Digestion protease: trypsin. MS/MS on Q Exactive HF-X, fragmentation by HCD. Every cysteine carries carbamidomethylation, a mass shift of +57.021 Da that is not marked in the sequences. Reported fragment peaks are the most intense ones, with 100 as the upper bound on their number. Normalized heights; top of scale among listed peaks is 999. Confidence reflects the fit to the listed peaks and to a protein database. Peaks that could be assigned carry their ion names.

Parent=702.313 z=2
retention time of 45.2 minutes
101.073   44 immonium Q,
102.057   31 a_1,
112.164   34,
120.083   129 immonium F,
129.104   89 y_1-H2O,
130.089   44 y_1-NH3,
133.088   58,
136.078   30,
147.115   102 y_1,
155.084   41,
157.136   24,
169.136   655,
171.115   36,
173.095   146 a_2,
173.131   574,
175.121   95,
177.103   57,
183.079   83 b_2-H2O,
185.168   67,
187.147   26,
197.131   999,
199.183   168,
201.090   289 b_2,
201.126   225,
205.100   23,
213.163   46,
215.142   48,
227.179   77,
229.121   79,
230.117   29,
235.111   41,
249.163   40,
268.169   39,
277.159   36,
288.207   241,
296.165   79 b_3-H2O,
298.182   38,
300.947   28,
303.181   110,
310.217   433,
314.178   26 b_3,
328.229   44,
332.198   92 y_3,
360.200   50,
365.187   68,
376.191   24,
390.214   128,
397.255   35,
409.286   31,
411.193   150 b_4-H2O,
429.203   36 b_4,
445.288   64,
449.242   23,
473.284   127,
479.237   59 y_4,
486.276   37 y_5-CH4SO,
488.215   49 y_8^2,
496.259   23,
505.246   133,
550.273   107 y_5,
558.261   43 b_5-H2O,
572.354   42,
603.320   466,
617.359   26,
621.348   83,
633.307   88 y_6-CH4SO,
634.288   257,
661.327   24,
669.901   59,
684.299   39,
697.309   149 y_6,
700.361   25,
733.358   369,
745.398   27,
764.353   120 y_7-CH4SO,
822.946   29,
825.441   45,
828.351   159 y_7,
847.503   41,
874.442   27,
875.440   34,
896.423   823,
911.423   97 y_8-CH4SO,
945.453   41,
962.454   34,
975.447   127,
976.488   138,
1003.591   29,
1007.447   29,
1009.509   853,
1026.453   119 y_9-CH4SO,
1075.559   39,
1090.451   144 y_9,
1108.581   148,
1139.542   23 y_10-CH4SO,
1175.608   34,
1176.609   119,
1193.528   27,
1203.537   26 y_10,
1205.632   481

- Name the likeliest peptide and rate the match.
  1) EALDFMM[Oxidation]AM[Oxidation]GQK (confident, 98%)

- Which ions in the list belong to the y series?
  y1, y3, y4, y5, y6, y7, y8, y9 and y10.

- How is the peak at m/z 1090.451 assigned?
  Assignment for m/z 1090.451: y_9, i.e. the last 9 residues (DFMMAMGQK), charge 1+.